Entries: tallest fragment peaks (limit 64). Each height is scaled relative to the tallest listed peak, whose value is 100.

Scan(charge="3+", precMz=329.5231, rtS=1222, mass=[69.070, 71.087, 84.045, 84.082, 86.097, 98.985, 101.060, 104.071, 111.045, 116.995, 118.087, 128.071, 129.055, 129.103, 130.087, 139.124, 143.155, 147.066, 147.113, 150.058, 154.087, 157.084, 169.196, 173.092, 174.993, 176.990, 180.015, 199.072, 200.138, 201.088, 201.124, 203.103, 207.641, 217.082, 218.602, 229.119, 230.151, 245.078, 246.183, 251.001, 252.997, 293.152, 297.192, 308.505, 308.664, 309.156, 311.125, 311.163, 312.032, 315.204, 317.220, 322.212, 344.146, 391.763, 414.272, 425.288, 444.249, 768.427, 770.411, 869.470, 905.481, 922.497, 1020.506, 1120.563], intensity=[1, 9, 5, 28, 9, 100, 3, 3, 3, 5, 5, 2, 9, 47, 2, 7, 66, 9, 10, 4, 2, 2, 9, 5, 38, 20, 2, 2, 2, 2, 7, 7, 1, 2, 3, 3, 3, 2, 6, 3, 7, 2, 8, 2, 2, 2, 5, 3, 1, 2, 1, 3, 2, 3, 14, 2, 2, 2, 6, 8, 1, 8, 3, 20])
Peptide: VEDTKPAKV [0.90]
Elemental formula: C43H75N11O15 | Calculated mass: 985.5444 Da | Backbone bonds with an ion: 7 of 8 | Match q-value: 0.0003 | Source protein: GRAM domain-containing protein 2B (GRAMD2B, Q96HH9) | Protein's organism: Homo sapiens | Measured neutral mass: 985.547 Da | Residues whose order the peaks leave open: T4-K5
Annotated peaks:
m/z 84.045: imm. E-H2O
m/z 84.082: imm. K-NH3
m/z 118.087: y1+
m/z 201.124: a2+
m/z 207.641: y4++
m/z 229.119: b2+
m/z 246.183: y2+
m/z 317.220: y3+
m/z 322.212: y6++
m/z 344.146: b3+
m/z 414.272: y4+
m/z 444.249: y8++
m/z 869.470: b8+

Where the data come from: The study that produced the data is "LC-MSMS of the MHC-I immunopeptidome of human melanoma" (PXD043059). Taxonomy: Homo sapiens. The sample: extract: MHC class I immunoprecipitated peptides. Digestion protocol: none (no protease). The data come from orbitrap.